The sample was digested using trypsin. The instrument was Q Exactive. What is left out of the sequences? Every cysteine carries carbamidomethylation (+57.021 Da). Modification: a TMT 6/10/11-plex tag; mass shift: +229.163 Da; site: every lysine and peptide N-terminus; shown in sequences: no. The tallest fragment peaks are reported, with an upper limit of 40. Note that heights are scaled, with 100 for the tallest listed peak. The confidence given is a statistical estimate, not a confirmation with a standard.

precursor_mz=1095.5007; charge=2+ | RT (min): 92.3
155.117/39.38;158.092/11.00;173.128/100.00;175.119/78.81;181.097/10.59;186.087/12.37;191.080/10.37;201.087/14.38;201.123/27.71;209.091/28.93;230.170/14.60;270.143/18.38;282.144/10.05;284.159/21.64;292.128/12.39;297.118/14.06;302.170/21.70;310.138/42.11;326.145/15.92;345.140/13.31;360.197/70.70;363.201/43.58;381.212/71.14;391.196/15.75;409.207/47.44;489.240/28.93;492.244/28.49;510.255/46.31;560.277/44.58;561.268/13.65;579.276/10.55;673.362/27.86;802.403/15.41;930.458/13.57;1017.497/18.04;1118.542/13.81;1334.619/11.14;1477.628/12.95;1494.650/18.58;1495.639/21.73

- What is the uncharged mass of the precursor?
  In daltons, 2188.987, from (m/z − 1.00728) × 2.

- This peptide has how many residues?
  17 residues.

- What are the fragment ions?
  175.119 [y1], 360.197 [y3], 489.240 [y4], 560.277 [y5], 673.362 [y6], 802.403 [y7], 930.458 [y8], 1017.497 [y9], 1118.542 [y10], 1334.619 [y12], 1494.650 [y13], 510.255 [b2], 158.092 [y1-NH3], 1477.628 [y13-NH3], 492.244 [b2-H2O], 579.276 [b3-H2O], 186.087 [int GQ], 201.087 [int AE], 345.140 [int SQE], 230.170 [intact tag]

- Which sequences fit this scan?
    VT[Phospho]SVCSETSQELAEGQR (90%)
  VTS[Phospho]VCSETSQELAEGQR (10%)
Localization is not certain.

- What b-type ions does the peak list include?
  b2.